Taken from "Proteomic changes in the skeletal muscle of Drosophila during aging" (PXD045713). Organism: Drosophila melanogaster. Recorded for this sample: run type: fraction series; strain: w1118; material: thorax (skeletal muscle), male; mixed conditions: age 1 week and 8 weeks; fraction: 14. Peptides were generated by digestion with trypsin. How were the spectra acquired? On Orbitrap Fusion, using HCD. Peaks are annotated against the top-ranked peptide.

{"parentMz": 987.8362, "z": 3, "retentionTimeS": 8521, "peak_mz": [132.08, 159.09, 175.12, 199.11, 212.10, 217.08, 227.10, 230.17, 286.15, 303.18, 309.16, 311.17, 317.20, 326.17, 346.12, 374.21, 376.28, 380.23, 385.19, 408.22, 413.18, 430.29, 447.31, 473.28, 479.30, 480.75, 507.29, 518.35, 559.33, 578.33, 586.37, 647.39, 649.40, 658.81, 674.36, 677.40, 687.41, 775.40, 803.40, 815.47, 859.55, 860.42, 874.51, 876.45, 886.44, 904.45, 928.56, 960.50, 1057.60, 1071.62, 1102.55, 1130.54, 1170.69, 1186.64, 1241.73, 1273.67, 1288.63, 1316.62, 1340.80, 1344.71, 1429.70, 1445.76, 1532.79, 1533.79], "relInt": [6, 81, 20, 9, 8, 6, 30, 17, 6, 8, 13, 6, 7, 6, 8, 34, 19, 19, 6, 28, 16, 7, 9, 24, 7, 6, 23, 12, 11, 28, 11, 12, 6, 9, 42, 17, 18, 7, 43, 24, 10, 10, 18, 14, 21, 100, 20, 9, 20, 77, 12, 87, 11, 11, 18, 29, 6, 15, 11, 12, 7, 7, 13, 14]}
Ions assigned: 175.12 is y1 | 303.18 is y2 | 374.21 is y3 | 473.28 is y4 | 586.37 is y5 | 687.41 is y6 | 815.47 is y7 | 928.56 is y8 | 1057.60 is y9 | 1186.64 is y10 | 1273.67 is y11 | 1344.71 is y12 | 1445.76 is y13 | 1532.79 is y14 | 317.20 is b1 | 430.29 is b2 | 559.33 is b3 | 674.36 is b4 | 803.40 is b5 | 904.45 is b6 | 1130.54 is b8 | 1316.62 is b9 | 1429.70 is b10 | 286.15 is y2-NH3 | 886.44 is b6-H2O | 775.40 is a5 | 876.45 is a6 | 1102.55 is a8 | 1288.63 is a9 | 199.11 is internal TP | 217.08 is internal SE | 227.10 is internal PE | 346.12 is internal DET | 413.18 is internal PEW | 159.09 is imm(W) | 230.17 is whole tag | 1533.79 is y14 M+1
Best match: [TMT6plex]-SLEDETPEWLSTASEEIQTLVAQR
Posterior probability: 0.99
Monoisotopic mass: 2960.4818 Da; Matched intensity: 67%; Bond coverage: 22 of 23; Neutral mass: 2960.487 Da; Order taken from the database: P7-E8